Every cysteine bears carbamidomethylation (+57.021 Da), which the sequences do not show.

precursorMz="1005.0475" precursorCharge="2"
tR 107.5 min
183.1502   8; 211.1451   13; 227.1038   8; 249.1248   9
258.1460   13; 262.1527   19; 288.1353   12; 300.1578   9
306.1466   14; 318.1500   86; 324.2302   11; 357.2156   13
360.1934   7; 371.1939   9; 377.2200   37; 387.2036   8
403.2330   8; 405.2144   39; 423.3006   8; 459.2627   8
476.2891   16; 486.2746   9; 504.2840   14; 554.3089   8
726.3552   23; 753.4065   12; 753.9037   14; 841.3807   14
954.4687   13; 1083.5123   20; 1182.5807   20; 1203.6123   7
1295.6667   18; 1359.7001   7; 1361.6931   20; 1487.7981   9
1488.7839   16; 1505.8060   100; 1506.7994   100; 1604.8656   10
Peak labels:
y5+: 554.3089
y7+: 726.3552
y8+: 841.3807
y9+: 954.4687
y10+: 1083.5123
y11+: 1182.5807
y12+: 1295.6667
y14+: 1505.8060
y14++: 753.4065
y15+: 1604.8656
b2+: 249.1248
b3+: 306.1466
b4+: 405.2144
b5+: 504.2840
y14-H2O+: 1487.7981
y14-NH3+: 1488.7839
b3-H2O+: 288.1353
b4-H2O+: 387.2036
b5-H2O+: 486.2746
a4+: 377.2200
a5+: 476.2891
internal PI-CO: 183.1502
internal PI: 211.1451
internal TGV: 258.1460
internal PIL: 324.2302
internal TGVV: 357.2156
internal VPIL: 423.3006
y14++ isotope: 753.9037
y14+ isotope: 1506.7994
Putative IDs:
  FTGVVPILVELDGDVNGHK - 0.99
Elemental formula: C91H145N23O28
Precursor error: +8.7 ppm
Intensity explained: 76%
Organism: Aequorea victoria
Specificity: one end was not made by the enzyme
Residues the ladder does not order: F1-T2, P6-I7, G13-D14, V15-K19

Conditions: Sampled organism(s): Homo sapiens. Protease used: trypsin. Acquisition: HCD on Orbitrap Fusion.